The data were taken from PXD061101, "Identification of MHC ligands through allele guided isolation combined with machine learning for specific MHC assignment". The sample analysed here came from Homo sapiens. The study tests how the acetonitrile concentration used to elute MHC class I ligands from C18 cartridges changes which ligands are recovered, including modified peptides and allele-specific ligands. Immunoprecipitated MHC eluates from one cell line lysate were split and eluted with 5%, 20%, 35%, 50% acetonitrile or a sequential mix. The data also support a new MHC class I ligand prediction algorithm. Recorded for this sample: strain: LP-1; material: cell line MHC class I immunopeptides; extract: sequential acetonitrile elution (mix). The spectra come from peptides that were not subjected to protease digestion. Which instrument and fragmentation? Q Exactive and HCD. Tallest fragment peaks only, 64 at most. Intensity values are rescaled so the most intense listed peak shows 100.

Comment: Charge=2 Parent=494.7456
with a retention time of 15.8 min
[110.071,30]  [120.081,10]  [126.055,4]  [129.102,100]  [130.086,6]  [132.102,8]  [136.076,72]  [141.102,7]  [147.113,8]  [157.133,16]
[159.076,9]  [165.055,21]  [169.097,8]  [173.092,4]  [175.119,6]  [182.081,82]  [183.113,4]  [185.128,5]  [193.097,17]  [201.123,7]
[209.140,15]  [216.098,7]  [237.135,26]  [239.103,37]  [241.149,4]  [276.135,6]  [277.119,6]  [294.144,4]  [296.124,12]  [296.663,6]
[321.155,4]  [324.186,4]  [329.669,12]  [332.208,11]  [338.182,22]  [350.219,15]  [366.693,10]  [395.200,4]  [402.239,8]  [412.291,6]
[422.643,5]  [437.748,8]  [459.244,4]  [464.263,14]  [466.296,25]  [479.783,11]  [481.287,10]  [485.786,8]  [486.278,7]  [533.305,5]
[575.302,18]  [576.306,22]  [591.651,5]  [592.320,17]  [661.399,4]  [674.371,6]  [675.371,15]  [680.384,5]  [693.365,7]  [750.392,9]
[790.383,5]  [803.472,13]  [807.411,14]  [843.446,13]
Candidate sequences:
#1 HVINQTGGY (0.99)
Precursor mass error: -0.8 ppm
Matched intensity: 48%
Protein: Pre-B-cell leukemia transcription factor 3 (PBX3, P40426)
Location: 380-388
Neutral mass: 987.477 Da
Ions assigned:
imm(H): 110.071
imm(Y): 136.076
internal TG: 159.076
y1+: 182.081
a2+: 209.140
internal TGG: 216.098
b2+: 237.135
y2+: 239.103
y3+: 296.124
b5++: 296.663
b3-H2O+: 332.208
b6-H2O++: 338.182
b3+: 350.219
b7-H2O++: 366.693
b8-H2O++: 395.200
b4+: 464.263
b5+: 592.320
b6+: 693.365
b7+: 750.392
b8-NH3+: 790.383
b8+: 807.411